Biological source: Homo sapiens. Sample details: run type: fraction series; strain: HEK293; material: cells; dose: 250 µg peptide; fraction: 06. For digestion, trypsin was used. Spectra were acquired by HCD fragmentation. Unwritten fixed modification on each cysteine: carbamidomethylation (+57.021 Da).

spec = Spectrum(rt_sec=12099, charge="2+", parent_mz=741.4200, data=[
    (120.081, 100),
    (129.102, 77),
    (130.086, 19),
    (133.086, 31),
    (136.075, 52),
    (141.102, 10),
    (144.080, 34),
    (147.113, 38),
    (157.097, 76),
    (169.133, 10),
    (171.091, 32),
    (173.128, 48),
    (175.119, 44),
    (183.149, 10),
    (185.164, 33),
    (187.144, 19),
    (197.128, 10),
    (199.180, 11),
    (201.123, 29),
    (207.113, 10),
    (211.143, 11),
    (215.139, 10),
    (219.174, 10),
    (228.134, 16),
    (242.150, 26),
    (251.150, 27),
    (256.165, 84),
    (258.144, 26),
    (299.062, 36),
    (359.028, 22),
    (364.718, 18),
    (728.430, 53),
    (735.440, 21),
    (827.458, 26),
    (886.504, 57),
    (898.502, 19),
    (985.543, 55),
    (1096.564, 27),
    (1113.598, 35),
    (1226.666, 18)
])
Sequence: [+43.0058]-LVIQSYFVQTLK, secure, 99%
Calculated mass: 1480.8290 Da
Error: -2.4 ppm
Cleavages seen: 7 of 11
Protein match: Intraflagellar transport protein 25 homolog (IFT25, Q9Y547)
Protein positions: 62-73
Species: Homo sapiens
Peak annotations: 120.081 is F immonium | 129.102 is a1 | 130.086 is y1-NH3 | 136.075 is Y immonium | 147.113 is y1 | 157.097 is b1 | 187.144 is internal-TL-CO | 197.128 is internal-TL-H2O | 215.139 is internal-TL | 228.134 is internal-VQ | 242.150 is internal-IQ | 256.165 is b2 | 735.440 is y6 | 898.502 is y7 | 985.543 is y8 | 1096.564 is y9-NH3 | 1113.598 is y9 | 1226.666 is y10